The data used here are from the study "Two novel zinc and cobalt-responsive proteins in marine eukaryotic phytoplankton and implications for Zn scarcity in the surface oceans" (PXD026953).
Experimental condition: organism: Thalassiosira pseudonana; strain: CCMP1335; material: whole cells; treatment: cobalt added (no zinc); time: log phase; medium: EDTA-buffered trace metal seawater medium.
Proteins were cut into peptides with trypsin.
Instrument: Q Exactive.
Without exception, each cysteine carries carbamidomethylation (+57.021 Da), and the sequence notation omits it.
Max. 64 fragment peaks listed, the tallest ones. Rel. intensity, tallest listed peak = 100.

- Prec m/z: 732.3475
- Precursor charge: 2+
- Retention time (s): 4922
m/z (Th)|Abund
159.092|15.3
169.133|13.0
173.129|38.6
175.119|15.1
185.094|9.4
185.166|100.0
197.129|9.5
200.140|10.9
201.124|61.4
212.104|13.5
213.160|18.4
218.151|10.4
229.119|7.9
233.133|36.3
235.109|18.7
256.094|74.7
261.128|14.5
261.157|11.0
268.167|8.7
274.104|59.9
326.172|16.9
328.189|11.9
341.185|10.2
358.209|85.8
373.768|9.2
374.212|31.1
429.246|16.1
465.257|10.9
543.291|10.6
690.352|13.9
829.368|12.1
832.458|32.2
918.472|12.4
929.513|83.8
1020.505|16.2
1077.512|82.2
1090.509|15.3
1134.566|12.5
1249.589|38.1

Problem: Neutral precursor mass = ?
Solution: Taking the proton mass 1.00728 off the m/z and then multiplying by 2 gives 1462.680 Da.

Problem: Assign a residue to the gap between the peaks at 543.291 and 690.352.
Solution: A gap of 147.061 fits phenylalanine (F), residue mass 147.068.

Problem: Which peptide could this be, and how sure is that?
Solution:
1. GTDLGGSWFNAPNK [near certain]

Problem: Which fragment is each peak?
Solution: 261.157 is y2 | 358.209 is y3 | 429.246 is y4 | 543.291 is y5 | 690.352 is y6 | 1077.512 is y10 | 274.104 is b3 | 341.185 is y3-NH3 | 256.094 is b3-H2O | 159.092 is imm. W